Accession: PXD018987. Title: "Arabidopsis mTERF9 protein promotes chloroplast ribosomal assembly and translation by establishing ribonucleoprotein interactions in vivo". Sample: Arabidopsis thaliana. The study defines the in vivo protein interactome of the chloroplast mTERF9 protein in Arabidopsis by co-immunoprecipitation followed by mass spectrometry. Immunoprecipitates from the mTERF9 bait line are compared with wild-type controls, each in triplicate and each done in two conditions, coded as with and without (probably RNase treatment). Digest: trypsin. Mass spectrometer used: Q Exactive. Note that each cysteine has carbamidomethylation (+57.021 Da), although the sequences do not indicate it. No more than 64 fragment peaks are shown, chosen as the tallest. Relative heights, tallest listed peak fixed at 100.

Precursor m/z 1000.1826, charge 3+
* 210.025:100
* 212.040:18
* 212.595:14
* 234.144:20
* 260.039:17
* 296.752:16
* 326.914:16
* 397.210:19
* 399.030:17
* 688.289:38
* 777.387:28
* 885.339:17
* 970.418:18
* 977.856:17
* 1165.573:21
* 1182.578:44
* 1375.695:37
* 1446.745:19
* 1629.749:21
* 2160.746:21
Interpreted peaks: 234.144: y2 +SK, 397.210: y3 +Y, 1165.573: y10, 1375.695: y12 +PI, 1446.745: y13 +A, 688.289: b6, 970.418: b9 +PGQ, 1182.578: b11 +IV
Best match: SREEGEPGQIVKIEAPIHSSNVMLYSK (confidence 0.90)
Molecular formula: C130H212N36O43S
Monoisotopic mass: 2997.5230 Da
Precursor error: +1.0 ppm
Explained intensity: 42%
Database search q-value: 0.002
Neutral mass: 2997.526 Da